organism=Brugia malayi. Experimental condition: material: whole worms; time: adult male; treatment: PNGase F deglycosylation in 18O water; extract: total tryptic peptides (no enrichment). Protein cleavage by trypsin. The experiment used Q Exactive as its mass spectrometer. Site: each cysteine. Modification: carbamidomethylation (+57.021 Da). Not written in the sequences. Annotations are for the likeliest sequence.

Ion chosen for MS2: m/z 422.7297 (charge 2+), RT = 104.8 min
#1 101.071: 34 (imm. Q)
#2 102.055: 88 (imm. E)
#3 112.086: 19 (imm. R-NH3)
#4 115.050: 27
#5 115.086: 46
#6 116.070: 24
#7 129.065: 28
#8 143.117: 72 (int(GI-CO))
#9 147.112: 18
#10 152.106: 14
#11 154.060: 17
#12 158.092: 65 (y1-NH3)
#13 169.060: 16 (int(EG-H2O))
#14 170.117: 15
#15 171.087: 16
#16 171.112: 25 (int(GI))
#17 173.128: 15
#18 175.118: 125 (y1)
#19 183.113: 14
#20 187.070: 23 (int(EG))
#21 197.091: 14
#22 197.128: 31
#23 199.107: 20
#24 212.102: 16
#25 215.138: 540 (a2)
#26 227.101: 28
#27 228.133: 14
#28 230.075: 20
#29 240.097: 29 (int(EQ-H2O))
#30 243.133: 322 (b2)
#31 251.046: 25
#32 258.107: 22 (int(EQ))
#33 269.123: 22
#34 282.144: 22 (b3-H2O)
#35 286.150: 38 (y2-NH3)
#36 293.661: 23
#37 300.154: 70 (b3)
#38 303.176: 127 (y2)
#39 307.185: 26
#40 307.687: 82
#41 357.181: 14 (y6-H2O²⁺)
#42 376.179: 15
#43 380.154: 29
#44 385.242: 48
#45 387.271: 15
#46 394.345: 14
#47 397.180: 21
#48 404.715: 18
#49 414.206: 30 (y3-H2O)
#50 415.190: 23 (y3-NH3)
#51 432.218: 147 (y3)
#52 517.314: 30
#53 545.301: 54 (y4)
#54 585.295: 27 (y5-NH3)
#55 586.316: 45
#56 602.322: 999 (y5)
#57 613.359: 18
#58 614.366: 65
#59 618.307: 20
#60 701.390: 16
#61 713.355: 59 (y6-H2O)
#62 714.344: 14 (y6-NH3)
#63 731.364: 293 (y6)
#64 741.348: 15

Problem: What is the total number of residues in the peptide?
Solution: It has 7 residues.

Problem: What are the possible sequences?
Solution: LEGIEQR - very strong

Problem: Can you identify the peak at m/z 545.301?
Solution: The m/z 545.301 peak is y4, meaning the last 4 residues (IEQR), charge 1+.

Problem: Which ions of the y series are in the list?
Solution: y1, y2, y3, y4, y5 and y6.

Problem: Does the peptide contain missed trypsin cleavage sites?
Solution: Count: 0.